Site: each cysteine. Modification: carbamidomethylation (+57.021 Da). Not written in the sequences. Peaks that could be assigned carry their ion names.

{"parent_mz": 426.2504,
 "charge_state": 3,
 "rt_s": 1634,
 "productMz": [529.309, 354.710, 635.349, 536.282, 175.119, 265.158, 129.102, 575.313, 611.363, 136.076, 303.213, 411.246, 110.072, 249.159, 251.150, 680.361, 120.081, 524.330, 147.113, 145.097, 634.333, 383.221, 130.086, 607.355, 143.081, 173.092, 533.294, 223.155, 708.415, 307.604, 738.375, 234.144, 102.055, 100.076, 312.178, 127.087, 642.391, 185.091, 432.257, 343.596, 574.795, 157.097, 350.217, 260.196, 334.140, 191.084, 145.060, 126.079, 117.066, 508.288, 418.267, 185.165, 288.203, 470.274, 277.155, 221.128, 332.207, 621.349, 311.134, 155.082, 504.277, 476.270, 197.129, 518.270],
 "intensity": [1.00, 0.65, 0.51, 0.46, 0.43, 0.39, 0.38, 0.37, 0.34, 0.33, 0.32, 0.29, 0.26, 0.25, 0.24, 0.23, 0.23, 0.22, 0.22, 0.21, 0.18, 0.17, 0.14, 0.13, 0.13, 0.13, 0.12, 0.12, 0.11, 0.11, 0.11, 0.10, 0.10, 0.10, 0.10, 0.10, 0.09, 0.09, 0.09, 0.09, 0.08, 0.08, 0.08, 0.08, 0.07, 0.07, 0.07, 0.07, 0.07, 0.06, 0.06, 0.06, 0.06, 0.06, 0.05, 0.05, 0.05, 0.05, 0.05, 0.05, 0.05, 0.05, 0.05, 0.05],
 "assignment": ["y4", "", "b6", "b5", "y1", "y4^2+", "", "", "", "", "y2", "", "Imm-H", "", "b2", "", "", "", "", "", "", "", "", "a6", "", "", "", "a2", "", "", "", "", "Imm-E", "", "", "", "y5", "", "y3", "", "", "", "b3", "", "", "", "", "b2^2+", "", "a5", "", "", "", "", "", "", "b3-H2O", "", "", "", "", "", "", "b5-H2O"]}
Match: HLVGEVLPEKR - 99%
Formula: C57H97N17O16
Share of listed intensity explained: 40%
Bonds covered: 8 of 10
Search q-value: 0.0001
Protein match: Cytochrome c1, heme protein (TGGT1_246540, S7W9J5)
Organism: Toxoplasma gondii
Measured neutral mass: 1275.729 Da

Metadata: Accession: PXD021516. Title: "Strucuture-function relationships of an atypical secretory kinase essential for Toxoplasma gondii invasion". The specimen is from Toxoplasma gondii GT1. Cleavage enzyme: trypsin. Mass spectrometer: Q Exactive Plus.